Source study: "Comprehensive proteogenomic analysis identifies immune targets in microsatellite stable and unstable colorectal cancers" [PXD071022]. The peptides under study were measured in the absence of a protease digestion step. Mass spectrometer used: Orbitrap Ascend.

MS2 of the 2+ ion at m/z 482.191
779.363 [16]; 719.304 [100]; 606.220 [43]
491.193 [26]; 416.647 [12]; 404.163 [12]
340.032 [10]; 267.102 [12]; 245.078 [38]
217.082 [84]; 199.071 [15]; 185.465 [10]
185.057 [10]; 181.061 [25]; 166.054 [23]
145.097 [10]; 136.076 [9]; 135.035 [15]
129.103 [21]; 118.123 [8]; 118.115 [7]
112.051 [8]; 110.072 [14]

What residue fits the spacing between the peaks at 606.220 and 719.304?
Taking the difference yields 113.084, in agreement with leucine or isoleucine (L/I), residue mass 113.084.

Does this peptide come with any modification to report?
Yes. Reportable: oxidation on M8.

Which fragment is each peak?
ion	m/z
immonium H	110.072
y1	166.054
a2	217.082
b2	245.078
y2	267.102
y3	404.163
y4	491.193
y5	606.220
y6	719.304

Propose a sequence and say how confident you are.
DELDSHTM[Oxidation] - 99%

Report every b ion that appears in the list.
b2.

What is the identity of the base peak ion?
The annotation at m/z 719.304 is y6, which stands for the last 6 residues (LDSHTM), charge 1+.